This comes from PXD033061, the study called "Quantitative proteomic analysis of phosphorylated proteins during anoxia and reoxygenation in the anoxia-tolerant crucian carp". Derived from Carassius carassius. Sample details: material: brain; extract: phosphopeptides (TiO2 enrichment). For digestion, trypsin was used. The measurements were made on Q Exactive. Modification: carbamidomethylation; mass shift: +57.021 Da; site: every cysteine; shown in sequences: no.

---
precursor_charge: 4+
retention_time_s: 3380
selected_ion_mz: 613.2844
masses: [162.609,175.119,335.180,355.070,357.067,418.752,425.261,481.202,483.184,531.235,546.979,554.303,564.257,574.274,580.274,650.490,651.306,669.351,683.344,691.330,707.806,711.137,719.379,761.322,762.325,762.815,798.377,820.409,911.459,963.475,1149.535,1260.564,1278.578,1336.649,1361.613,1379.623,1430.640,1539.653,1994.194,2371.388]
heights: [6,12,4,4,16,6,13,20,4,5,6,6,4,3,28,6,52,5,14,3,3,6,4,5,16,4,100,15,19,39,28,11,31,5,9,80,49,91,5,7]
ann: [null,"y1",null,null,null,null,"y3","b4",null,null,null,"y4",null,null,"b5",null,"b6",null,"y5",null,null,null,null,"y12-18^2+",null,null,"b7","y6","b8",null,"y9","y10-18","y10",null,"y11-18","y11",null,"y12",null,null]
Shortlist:
- DDIHVAFICTENTNHEEHIR [99%]
Backbone bonds with an ion: 13 of 19; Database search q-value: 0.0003; Protein match: Biliverdin reductase A-like (LOC113045342, A0A6P6JNQ1); Position in protein: 62-81; Neutral mass: 2449.108 Da; Residues the ladder does not order: D1-H4, N12-N14, H18-I19